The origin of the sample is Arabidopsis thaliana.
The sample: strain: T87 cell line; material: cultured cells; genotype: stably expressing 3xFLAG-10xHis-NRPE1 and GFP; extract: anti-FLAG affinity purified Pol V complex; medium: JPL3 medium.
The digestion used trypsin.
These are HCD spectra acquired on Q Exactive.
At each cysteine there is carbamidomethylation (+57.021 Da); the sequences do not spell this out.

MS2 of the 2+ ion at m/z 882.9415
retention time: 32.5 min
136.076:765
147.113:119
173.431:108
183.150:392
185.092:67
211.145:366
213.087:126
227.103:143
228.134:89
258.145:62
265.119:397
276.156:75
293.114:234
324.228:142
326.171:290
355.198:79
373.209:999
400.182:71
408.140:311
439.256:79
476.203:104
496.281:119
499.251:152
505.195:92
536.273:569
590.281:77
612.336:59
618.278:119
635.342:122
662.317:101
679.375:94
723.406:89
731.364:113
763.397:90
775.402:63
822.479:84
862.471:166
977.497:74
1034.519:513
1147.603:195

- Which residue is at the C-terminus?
  Lysine, K.

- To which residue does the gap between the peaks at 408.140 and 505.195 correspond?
  The two peaks differ by 97.055; this matches proline (P), residue mass 97.053.

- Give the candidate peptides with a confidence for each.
  YEDPLLGDVQVYPEK, 99%

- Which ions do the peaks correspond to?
  imm Y (136.076), y1 (147.113), internal-PL-CO (183.150), internal-DP-CO (185.092), internal-PL (211.145), internal-DP (213.087), internal-PE (227.103), internal-VQ (228.134), y2-H2O (258.145), a2 (265.119), y2 (276.156), b2 (293.114), internal-PLL (324.228), internal-DPL (326.171), y3-H2O (355.198), y3 (373.209), internal-GDVQ (400.182), b3 (408.140), internal-DPLL (439.256), internal-PLLGD (496.281), b4 (505.195), y4 (536.273), a5 (590.281), b5 (618.278), y5 (635.342), y12²⁺ (679.375), b6 (731.364), y6 (763.397), y7 (862.471), y8 (977.497), y9 (1034.519), y10 (1147.603)

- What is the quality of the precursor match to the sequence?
  The computed m/z is 882.9382; the error is therefore +3.8 ppm.

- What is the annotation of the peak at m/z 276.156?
  The ion y2 gives the peak at m/z 276.156; it corresponds to the last 2 residues (EK), charge 1+.

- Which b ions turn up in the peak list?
  b2, b3, b4, b5 and b6.